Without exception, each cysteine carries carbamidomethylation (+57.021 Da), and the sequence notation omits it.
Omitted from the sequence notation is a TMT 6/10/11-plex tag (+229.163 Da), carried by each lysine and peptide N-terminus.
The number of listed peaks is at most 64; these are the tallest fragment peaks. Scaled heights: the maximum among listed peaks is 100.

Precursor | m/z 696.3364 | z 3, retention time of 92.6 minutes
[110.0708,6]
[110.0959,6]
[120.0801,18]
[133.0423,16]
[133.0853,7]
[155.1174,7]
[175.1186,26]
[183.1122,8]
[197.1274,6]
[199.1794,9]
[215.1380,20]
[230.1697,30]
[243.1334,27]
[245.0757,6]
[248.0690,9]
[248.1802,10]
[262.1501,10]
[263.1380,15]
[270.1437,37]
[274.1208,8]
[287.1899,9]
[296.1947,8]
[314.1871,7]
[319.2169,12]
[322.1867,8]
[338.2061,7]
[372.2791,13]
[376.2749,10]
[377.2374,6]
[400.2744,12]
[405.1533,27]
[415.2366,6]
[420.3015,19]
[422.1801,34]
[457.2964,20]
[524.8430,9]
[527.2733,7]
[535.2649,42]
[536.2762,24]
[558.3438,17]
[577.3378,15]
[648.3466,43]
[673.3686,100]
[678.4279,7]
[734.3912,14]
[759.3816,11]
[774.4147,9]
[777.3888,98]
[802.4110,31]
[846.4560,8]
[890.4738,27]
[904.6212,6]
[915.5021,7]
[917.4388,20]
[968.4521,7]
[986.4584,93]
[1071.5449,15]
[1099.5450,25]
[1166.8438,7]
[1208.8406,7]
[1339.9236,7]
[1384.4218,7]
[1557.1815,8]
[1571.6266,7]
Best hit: GLGTDEDS(ph)LIEIICSR
Reliability: 99%
Competing matches: none in contention
Mods: phosphorylation on S8 | Formula: C81[13C]4H145N21[15N]O34PS | Precursor error: +0.8 ppm | Explained intensity: 68% | Backbone bonds with an ion: 14 of 15 | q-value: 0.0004 | Order taken from the database: S8-L9
Marked peaks:
C(cam) immonium 133.0423
y_1 175.1186
internal IE-CO 215.1380
whole tag 230.1697
internal IE 243.1334
internal DE 245.0757
internal CS 248.0690
y_2 262.1501
internal IC 274.1208
b_1 287.1899
a_2 372.2791
b_2 400.2744
y_3-NH3 405.1533
y_3 422.1801
b_3 457.2964
y_4 535.2649
b_4 558.3438
y_5 648.3466
b_5 673.3686
y_6-H2O 759.3816
a_6 774.4147
y_6 777.3888
b_6 802.4110
y_7 890.4738
b_7 917.4388
b_8-H3PO4 986.4584
b_9-H3PO4 1099.5450

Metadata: The specimen is from Homo sapiens. The sample: strain: KKU-213; material: biliary tract cancer cells; extract: IMAC phosphopeptide enrichment. Proteolytic enzyme: trypsin. Recorded on Q Exactive.